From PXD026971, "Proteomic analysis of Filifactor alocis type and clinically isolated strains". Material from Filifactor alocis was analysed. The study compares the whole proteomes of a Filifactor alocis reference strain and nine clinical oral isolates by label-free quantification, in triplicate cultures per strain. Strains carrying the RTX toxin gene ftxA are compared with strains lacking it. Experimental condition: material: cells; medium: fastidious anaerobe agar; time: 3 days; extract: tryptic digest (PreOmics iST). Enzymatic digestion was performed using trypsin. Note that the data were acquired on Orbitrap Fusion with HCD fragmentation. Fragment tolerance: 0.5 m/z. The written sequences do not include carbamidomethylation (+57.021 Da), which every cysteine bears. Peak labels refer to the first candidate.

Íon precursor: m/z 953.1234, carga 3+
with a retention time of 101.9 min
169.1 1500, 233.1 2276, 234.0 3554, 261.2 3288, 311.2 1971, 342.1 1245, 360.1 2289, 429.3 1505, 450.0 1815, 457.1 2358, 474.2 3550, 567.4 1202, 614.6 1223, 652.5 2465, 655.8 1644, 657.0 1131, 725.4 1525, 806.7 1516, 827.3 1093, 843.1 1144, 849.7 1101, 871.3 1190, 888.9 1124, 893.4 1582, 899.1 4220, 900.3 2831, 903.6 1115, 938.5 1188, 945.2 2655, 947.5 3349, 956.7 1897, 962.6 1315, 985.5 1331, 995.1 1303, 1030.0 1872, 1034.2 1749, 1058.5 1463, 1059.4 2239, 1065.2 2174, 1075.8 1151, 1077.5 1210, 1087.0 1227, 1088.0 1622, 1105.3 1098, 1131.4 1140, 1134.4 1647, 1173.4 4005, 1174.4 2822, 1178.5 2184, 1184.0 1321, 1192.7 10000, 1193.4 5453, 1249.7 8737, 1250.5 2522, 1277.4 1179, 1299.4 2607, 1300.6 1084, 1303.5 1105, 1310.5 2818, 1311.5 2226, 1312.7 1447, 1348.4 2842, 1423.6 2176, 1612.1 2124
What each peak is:
1192.7 → y21^2
1249.7 → y22^2
899.1 → y24^3
1173.4 → y10
234.0 → y2
474.2 → b4
261.2 → b2
1174.4 → y10 13C
1310.5 → y11
1299.4 → y23^2
652.5 → b12^2
457.1 → b4-17
360.1 → b3
233.1 → a2
1311.5 → y11 13C
1423.6 → y12
1030.0 → y18^2
450.0 → y4
655.8 → y11^2
725.4 → y6
806.7 → y14^2
1058.5 → y9
985.5 → b18^2
342.1 → b3-18
1087.0 → y19^2
871.3 → b8 or y7-17
843.1 → b15^2
1131.4 → b20^2
1303.5 → b12
Peptide call: YPVNPNDAYVLGMLHDIGYQFTDSK 0.99
Modified residues: none; Elemental formula: C130H189N31O40S; Monoisotopic mass: 2856.3429 Da; Bond coverage: 17 of 24; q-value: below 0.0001; Protein match: HDIG domain protein (HMPREF0389_01446, D6GTK8); Position in protein: 29-53; Order taken from the database: P5-N6, A8-L11, I17-G18, T22-D23, S24-K25